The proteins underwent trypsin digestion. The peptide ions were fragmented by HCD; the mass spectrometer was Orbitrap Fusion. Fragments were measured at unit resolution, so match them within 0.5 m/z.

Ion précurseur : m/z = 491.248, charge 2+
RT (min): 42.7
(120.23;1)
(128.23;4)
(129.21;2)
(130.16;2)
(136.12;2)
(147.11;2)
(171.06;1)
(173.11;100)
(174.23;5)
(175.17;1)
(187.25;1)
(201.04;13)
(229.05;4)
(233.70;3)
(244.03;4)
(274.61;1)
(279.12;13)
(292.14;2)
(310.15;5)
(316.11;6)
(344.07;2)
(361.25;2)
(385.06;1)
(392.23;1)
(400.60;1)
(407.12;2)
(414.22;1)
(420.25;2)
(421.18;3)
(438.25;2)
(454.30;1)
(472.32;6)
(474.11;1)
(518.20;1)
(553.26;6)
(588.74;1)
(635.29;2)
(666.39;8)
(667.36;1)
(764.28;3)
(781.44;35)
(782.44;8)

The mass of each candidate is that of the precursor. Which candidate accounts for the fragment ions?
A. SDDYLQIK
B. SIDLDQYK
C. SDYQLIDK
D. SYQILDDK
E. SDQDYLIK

Candidate B, SIDLDQYK.

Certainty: 0.99
Ions assigned: 147.11: y1 | 173.11: a2 | 201.04: b2 | 310.15: y2 | 316.11: b3 | 420.25: y3-H2O | 421.18: y3-NH3 | 438.25: y3 | 553.26: y4 | 666.39: y5 | 667.36: y5 13C | 764.28: y6-NH3 | 781.44: y6 | 782.44: y6 13C